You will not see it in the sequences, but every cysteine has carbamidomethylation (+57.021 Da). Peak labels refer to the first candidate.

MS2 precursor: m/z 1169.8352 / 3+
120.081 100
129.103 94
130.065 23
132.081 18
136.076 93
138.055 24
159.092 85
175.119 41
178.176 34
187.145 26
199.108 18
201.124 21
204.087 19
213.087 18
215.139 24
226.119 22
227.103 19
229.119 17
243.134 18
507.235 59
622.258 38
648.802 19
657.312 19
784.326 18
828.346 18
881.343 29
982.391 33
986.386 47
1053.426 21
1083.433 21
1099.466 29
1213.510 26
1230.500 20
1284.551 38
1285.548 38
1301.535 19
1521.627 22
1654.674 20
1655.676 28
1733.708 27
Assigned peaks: 175.119: y(1), 507.235: y(4), 622.258: y(5), 881.343: y(8), 982.391: y(9), 1053.426: y(10), 1521.627: b(14)-NH3, 120.081: Imm-F, 136.076: Imm-Y
Putative peptide: QSFT[+79.9663]GHISDIN[+0.9840]AVSFFPSGYAFATGSDDATCR, probability 40%; QSFTGHISDINAVSFFPSGY[+79.9663]AFATGSDDATCR picked at isotope +1, probability 5%

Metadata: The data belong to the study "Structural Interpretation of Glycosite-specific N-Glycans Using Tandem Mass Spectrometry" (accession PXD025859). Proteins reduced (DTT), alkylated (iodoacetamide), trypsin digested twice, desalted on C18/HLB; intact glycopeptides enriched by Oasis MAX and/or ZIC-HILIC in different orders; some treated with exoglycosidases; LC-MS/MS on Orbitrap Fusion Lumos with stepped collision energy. The sample: organism: Mus musculus; material: brain; treatment: untreated; extract: MAX glycopeptide enrichment. Digestion enzyme: trypsin. Recorded with HCD fragmentation (instrument: Orbitrap Fusion Lumos).